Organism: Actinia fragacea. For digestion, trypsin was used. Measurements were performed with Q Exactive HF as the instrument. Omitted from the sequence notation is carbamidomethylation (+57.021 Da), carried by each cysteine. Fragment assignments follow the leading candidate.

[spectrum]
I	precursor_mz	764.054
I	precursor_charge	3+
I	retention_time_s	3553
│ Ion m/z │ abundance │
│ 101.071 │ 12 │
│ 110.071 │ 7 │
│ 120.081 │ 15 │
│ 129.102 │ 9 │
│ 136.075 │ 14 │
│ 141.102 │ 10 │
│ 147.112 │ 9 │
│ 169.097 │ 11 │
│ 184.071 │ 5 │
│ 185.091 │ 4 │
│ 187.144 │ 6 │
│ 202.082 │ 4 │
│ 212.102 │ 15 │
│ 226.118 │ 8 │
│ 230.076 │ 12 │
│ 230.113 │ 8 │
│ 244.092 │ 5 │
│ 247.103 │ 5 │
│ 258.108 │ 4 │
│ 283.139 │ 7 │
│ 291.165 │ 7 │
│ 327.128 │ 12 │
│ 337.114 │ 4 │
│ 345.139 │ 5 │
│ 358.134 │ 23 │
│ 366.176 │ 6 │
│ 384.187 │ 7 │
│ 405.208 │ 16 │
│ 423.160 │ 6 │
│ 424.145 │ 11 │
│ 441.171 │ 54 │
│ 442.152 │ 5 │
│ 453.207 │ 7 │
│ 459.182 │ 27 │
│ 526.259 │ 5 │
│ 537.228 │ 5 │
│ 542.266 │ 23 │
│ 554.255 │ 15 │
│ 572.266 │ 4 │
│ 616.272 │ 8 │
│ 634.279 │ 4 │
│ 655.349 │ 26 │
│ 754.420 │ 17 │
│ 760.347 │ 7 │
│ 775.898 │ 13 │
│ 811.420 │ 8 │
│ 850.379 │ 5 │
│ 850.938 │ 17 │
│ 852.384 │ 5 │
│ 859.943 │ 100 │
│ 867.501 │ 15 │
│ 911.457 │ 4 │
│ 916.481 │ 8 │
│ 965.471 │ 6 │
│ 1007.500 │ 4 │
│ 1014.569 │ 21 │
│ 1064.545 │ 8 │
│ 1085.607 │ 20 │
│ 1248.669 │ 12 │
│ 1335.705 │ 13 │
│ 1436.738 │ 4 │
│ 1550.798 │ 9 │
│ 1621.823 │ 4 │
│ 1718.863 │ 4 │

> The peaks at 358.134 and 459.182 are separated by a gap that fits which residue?
For a gap of 101.048, the match is threonine (T), with residue mass 101.048.

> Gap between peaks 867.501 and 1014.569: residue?
Peak-to-peak difference 147.068; matches phenylalanine (F), residue mass 147.068.

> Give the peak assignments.
147.11 y1 +K
291.17 y3 +SG
405.21 y4 +N
542.27 y5 +H
655.35 y6 +L
754.42 y7 +V
867.50 y8 +L
1014.57 y9 +F
1085.61 y10 +A
1248.67 y11 +Y
1335.71 y12 +S
1436.74 y13 +T
1550.80 y15 +GG
775.90 y15 2+
1621.82 y16 +A
811.42 y16 2+
859.94 y17 2+ +P
916.48 y18 2+ +I
230.08 b2 +ND
358.13 b3 +Q
459.18 b4 +T
572.27 b5 +I
129.10 y1-H2O
850.94 y17-H2O 2+
441.17 b4-H2O
442.15 b4-NH3
554.26 b5-H2O
202.08 a2
141.10 int. PA-CO
169.10 int. PA
212.10 int. QT-H2O
226.12 int. PAG
230.11 int. QT
244.09 int. DQ
283.14 int. PAGG
327.13 int. DQT-H2O
345.14 int. DQT
384.19 int. PAGGT
101.07 imm. Q
110.07 imm. H
120.08 imm. F
136.08 imm. Y

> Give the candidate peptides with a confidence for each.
{"NDQTIPAGGTSYAFLVLHNSGK": "near certain"}

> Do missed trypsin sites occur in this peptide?
None.